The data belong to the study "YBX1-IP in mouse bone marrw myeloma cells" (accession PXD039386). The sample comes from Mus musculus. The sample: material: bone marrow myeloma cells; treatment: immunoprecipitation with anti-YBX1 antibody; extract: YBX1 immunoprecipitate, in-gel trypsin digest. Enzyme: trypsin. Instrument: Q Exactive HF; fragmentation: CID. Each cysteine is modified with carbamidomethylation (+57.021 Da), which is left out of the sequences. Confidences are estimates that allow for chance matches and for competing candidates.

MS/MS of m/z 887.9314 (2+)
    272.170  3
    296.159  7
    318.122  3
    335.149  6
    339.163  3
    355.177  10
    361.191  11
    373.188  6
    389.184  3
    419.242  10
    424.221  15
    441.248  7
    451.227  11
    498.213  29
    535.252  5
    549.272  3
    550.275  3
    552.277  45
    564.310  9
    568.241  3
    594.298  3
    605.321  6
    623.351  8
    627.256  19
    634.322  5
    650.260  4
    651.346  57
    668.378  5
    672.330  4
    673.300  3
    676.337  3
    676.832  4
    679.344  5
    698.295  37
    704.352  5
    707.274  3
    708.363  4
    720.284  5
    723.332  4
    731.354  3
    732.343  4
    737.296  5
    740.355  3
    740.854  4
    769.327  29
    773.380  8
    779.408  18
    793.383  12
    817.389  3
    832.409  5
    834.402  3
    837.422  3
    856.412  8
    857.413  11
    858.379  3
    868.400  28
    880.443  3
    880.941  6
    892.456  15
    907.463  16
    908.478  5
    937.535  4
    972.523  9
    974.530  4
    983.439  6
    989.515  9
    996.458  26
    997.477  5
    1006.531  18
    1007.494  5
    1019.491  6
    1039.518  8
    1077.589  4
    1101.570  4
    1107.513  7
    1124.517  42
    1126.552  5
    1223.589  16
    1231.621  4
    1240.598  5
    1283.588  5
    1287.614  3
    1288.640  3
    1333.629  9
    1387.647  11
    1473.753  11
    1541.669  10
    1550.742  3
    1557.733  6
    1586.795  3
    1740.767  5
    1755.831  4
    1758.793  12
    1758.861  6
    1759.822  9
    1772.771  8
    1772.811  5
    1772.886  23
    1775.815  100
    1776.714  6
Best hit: [Glu->pyro-Glu]-ELAQQVQQVAAEYCR
How sure: 0.90
Modifications: cyclisation to pyroglutamate on the N-terminus
Molecular formula: C75H119N23O25S
Error: +0.8 ppm
Explained intensity: 47%
Bond coverage: 13 of 14
Source protein: Probable ATP-dependent RNA helicase DDX5 (Ddx5, Q61656)
Position in protein: 178-192
Organism: Mus musculus
Peak identities: 335.15 -> y2 | 498.21 -> y3 | 627.26 -> y4 | 698.30 -> y5 | 769.33 -> y6 | 868.40 -> y7 | 996.46 -> y8 | 1124.52 -> y9 | 1223.59 -> y10 | 740.36 -> y12++ | 1550.74 -> y13 | 832.41 -> y14++ | 296.16 -> b3 | 424.22 -> b4 | 552.28 -> b5 | 651.35 -> b6 | 779.41 -> b7 | 907.46 -> b8 | 1006.53 -> b9 | 318.12 -> y2-NH3 | 1333.63 -> y11-H2O | 731.35 -> y12-H2O++ | 535.25 -> b5-NH3 | 634.32 -> b6-NH3 | 989.52 -> b9-NH3 | 623.35 -> a6 | 441.25 -> internal LAQQ | 740.85 -> y12++ iso1